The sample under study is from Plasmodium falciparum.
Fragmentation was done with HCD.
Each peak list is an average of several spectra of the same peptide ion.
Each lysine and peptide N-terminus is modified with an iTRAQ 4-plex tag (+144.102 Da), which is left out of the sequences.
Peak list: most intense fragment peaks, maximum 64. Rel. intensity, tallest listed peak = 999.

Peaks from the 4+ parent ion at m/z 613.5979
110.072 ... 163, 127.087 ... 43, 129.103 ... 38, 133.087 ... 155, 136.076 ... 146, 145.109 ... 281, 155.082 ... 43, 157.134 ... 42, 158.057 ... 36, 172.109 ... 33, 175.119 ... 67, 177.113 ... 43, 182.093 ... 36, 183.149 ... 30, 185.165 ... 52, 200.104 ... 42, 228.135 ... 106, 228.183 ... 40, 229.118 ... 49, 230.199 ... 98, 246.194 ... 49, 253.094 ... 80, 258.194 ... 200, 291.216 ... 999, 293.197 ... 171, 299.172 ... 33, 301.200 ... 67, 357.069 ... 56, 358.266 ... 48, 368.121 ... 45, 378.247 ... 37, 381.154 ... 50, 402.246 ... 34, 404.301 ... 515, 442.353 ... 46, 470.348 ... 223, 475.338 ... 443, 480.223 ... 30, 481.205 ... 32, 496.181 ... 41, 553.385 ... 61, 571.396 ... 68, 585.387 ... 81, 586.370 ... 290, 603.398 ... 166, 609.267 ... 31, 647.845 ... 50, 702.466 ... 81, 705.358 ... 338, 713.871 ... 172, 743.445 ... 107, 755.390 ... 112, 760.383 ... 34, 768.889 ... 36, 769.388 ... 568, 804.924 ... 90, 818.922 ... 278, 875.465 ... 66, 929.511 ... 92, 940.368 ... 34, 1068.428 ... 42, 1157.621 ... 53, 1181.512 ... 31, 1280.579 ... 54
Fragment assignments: 291.216 (y(1)), 404.301 (y(2)), 475.338 (y(3)), 603.398 (y(4)), 702.466 (y(5)), 258.194 (b(1)), 470.348 (b(3)), 571.396 (b(4)), 743.445 (b(6)), 929.511 (b(8)), 1157.621 (b(10)), 647.845 (b(11)++), 705.358 (b(12)++), 769.388 (b(13)++), 818.922 (b(14)++), 875.465 (b(15)++), 585.387 (y(4)-H2O), 586.370 (y(4)-NH3), 553.385 (b(4)-H2O), 760.383 (b(13)-H2O++), 230.199 (a(1)), 442.353 (a(3)), 172.109 (int. QA-CO), 200.104 (int. QA), 228.135 (int. QV), 229.118 (int. DI), 253.094 (int. DH), 299.172 (int. VQA), 368.121 (int. DHD), 381.154 (int. HDQ), 480.223 (int. HDQV), 481.205 (int. DIDH), 496.181 (int. DHDQ), 110.072 (Imm-H), 145.109 (cleaved tag)
Candidate: IVITGDADIDHDQVLVQAIK
Est. probability: 99%
Not ruled out: none close
Monoisotopic mass: 2450.3624 Da
Bonds covered: 15 of 19
Stretches of unproven order: V2-I3, G5-D6, A7-D8, I9-D10